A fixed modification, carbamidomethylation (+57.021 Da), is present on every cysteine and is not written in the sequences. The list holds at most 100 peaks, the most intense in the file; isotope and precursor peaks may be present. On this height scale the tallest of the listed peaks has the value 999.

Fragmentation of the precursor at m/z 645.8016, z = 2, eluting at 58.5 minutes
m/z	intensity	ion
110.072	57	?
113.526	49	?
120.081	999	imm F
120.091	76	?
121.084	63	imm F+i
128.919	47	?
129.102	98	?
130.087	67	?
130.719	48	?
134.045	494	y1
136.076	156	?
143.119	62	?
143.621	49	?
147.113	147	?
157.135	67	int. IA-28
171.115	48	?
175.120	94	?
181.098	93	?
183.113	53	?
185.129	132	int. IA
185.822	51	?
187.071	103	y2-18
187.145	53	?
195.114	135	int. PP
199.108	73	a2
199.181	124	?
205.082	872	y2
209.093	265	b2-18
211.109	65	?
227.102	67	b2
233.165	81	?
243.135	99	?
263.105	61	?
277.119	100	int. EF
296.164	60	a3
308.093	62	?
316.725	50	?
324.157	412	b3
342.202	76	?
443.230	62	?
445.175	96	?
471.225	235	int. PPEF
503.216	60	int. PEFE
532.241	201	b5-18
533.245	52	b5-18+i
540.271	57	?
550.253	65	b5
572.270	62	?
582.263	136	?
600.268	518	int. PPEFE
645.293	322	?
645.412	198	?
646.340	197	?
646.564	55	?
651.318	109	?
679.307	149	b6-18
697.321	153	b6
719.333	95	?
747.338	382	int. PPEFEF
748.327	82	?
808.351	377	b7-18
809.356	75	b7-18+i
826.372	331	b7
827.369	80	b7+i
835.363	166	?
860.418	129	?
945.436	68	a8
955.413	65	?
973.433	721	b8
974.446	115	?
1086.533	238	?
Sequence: EPPPEFEFIAD, near certain, 99%
PTMs: none
Chemical formula: C61H83N11O20
Theoretical neutral mass: 1289.5816 Da
Precursor mass error: +5.5 ppm
Share of listed intensity explained: 64%
Cleavages seen: 8 of 10
From protein: Splicing factor 3A subunit 1 (SF3A1, Q15459)
Organism: Homo sapiens
Order taken from the database: E1-P2, P4-E5

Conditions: Sample species: Homo sapiens. The proteins had been digested by trypsin. Precursors were fragmented using HCD; instrument: LTQ Orbitrap.